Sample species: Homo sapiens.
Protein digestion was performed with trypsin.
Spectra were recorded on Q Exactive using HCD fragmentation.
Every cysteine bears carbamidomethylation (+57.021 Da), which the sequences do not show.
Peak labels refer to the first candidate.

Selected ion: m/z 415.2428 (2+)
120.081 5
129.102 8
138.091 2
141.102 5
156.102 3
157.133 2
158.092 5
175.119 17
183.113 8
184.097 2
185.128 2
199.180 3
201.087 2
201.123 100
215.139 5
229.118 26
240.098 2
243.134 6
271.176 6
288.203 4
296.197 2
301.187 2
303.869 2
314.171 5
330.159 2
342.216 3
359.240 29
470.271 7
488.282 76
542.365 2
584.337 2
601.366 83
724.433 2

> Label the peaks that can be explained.
175.119 y(1) +R
288.203 y(2) +I
359.240 y(3) +A
488.282 y(4) +E
601.366 y(5) +I
301.187 y(5)++
229.118 b(2) +DL
158.092 y(1)-NH3
271.176 y(2)-NH3
342.216 y(3)-NH3
470.271 y(4)-H2O
584.337 y(5)-NH3
201.123 a(2)
157.133 int(AI-CO)
185.128 int(AI)
201.087 int(EA)
215.139 int(IE-CO)
243.134 int(IE)
314.171 int(IEA)

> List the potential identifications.
1. DLIEAIR: good
2. DLLEALR: speculative

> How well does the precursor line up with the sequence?
Error in ppm: +0.6 (calculated m/z 415.2425).

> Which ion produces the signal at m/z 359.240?
m/z 359.240, ion y(3), the last 3 residues (AIR), charge 1+.